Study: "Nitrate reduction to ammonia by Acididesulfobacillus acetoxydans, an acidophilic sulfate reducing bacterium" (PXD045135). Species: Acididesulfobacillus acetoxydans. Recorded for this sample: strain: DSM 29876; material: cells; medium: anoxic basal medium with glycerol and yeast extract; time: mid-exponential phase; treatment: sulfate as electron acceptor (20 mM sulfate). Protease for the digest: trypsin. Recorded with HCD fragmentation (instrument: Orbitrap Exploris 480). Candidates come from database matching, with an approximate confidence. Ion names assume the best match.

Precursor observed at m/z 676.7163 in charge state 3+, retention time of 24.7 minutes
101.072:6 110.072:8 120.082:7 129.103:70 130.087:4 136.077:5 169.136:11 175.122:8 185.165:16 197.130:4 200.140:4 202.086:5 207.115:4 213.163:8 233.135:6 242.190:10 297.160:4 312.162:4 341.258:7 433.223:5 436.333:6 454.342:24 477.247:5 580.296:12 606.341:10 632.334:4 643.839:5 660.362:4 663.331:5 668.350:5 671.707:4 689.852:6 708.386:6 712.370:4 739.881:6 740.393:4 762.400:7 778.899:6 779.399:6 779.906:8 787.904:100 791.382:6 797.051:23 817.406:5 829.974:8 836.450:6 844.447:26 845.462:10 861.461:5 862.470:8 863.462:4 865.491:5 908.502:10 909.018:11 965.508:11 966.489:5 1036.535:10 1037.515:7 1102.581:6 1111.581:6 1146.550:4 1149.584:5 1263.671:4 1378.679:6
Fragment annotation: 175.122 y1 +R, 433.223 y4 +GNS, 580.296 y5 +F, 708.386 y6 +K, 965.508 y8 +QE, 1036.535 y9 +A, 1149.584 y10 +L, 1263.671 y11 +N, 632.334 y11^2+, 1378.679 y12 +D, 689.852 y12^2+, 787.904 y14^2+ +PV, 844.447 y15^2+ +L, 908.502 y16^2+ +K, 213.163 b2 +VL, 341.258 b3 +K, 454.342 b4 +L, 778.899 y14-H2O^2+, 779.399 y14-NH3^2+, 436.333 b4-H2O, 185.165 a2, 169.136 PV-CO internal, 197.130 PV internal, 202.086 NS internal, 242.190 LK internal, 101.072 imm. Q, 120.082 imm. F, 779.906 y14-NH3^2+ 13C
Best candidate: VLKLPVDNLAQEKFGNSR
Match confidence: near certain
Molecular formula: C90H150N26O27; Intensity explained: 54%; Cleavages seen: 12 of 17; From protein: 2-oxoglutarate oxidoreductase (DEACI_2536, A0A8S0XC69); Location: 109-126; Protein's organism: Acididesulfobacillus acetoxydans; Neutral mass: 2027.127 Da